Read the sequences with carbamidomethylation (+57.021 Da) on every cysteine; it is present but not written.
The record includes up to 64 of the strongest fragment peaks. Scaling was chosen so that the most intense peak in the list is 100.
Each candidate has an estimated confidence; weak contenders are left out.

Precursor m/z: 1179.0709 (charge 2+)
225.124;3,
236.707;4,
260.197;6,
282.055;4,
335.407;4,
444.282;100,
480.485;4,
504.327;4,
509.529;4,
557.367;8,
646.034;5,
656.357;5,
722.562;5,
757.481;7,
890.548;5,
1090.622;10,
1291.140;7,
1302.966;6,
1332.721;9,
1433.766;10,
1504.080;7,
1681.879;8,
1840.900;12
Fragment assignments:
260.197 → y2
444.282 → y4
557.367 → y5
757.481 → y7
1090.622 → y10
1332.721 → y12
1433.766 → y13
1681.879 → y15
225.124 → b2-H2O
Possible sequences: {"EIDASCTFTNQAFDSLIPSLK": 0.90}
PTMs: only the fixed ones
Chemical formula: C103H161N25O36S
Bond coverage: 8 of 20
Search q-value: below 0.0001
Measured neutral mass: 2356.127 Da
Order not shown by the fragments: E1-C6, T7-F8, N10-Q11, A12-D14, S15-L16, P18-S19, L20-K21

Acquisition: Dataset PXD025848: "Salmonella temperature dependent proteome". Derived from Salmonella enterica subsp. enterica serovar Typhimurium str. 14028S. Sample conditions: strain: 14028s (NCTC 12023); genotype: wild type; material: whole cell lysate; treatment: growth temperature 20 °C; medium: LB medium. The digest was prepared with trypsin. Data acquired on Q Exactive.